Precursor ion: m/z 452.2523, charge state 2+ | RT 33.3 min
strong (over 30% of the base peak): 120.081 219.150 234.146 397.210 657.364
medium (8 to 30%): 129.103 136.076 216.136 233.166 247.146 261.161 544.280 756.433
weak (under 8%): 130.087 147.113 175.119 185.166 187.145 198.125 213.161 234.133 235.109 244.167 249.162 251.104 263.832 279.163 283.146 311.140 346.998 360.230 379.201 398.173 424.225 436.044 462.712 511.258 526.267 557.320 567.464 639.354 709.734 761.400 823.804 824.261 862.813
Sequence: FVLFYSK, 99%
Modified residues: none
Matched intensity: 95%
Bonds covered: 6 of 6
Stretches of unproven order: none
Marked peaks: imm(F) 120.081, y1-H2O 129.103, y1-NH3 130.087, imm(Y) 136.076, y1 147.113, int VL-CO 185.166, int VL 213.161, y2-H2O 216.136, a2 219.150, int LF-CO 233.166, y2 234.146, b2 247.146, int YS 251.104, int LF 261.161, int FY-CO 283.146, int FY 311.140, b3 360.230, y3-H2O 379.201, y3 397.210, int FYS 398.173, int LFY 424.225, int LFYS 511.258, y4-H2O 526.267, y4 544.280, y5-H2O 639.354, y5 657.364, y6 756.433

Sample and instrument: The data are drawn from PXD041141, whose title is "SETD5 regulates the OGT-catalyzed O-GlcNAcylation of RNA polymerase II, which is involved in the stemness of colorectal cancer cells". The sample analysed here came from Homo sapiens. The proteins underwent trypsin digestion. Setup: Orbitrap Fusion Lumos, HCD.